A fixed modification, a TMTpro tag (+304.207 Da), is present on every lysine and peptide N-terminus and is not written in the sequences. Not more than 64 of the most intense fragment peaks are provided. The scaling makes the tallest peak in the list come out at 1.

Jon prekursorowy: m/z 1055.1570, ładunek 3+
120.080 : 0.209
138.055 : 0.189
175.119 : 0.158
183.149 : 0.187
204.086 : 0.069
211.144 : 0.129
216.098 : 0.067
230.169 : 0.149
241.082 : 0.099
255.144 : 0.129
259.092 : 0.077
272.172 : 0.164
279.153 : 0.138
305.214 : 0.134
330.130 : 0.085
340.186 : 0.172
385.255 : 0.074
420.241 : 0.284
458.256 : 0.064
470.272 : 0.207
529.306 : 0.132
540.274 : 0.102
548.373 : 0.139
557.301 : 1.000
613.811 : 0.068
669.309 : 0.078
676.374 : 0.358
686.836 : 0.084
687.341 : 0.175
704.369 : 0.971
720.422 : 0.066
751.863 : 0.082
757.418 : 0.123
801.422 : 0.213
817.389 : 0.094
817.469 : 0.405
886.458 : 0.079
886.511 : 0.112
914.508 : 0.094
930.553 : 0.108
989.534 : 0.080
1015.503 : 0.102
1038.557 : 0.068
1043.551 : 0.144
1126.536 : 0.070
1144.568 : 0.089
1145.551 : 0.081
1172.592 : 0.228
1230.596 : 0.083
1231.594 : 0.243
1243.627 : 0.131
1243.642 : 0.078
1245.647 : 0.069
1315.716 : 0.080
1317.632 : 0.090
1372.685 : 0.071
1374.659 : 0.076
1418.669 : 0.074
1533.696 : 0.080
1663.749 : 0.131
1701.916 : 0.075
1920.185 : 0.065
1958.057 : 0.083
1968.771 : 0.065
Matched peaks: y1 +R 175.119, y2 +P 272.172, y4 +PT 470.272, y7 +SIS 757.418, y8 +E 886.458, y9 +E 1015.503, y11 +SQ 1230.596, y12 +S 1317.632, y13 +T 1418.669, y14 +D 1533.696, b1 +D 420.241, b2 +H 557.301, b2++ 279.153, b3 +F 704.369, b4 +P 801.422, b5 +I 914.508, b6 +E 1043.551, b7 +E 1172.592, b8 +A 1243.627, b9 +E 1372.685, b9++ 686.836, y2-NH3 255.144, y5-NH3 540.274, y10-NH3 1126.536, a2 529.306, a3 676.374, a5 886.511, int PI-CO 183.149, int PI 211.144, int SQ 216.098, int EE-H2O 241.082, int EE 259.092, int EEA 330.130, int PIE 340.186, int PIEEAE 669.309, imm. F 120.080, whole tag 305.214
Candidate: DHFPIEEAEEEDTSSQEESISPTPR
ID confidence: near certain, 98%
Precursor error: +1.7 ppm
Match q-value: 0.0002
From protein: Protein TANC1 (Tanc1, Q0VGY8)
Position in protein: 1449-1473
Species: Mus musculus
Order not fixed by the main ion series: S15-Q16, S19-S21, P22-T23

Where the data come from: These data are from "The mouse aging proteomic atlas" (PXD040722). Origin (species): Mus musculus. Experimental condition: strain: C57BL/6J; genotype: wild type; mixed in run: ages 6, 15, 24 and 30 months. Proteins were cut into peptides with trypsin. The peptides were measured on Orbitrap Fusion Lumos.